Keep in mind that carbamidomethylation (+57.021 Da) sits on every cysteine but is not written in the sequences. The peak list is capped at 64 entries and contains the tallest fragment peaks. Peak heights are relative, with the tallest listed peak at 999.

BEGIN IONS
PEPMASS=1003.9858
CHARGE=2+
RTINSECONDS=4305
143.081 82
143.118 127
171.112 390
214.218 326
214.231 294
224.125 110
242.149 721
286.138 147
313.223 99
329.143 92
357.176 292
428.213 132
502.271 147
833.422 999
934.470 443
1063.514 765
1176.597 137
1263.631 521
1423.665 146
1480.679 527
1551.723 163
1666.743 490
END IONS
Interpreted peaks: y7 = 833.42, y9 = 1063.51, b3 = 242.15, y13 = 1480.68, y11 = 1263.63, y15 = 1666.74, y8 = 934.47, b2 = 171.11, internal-AAVD = 357.18, y14 = 1551.72, internal-AVD = 286.14, y4 = 502.27, y12 = 1423.67, y10 = 1176.60, a2 = 143.12, internal-AA = 143.08
Candidate peptides: {"VAAVDAGCSIETPAYNVNR": "firm"}
Molecular formula: C84H135N25O30S | Precursor neutral mass: 2005.957 Da

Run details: The enzyme used for digestion was trypsin. MS used: Q Exactive HF.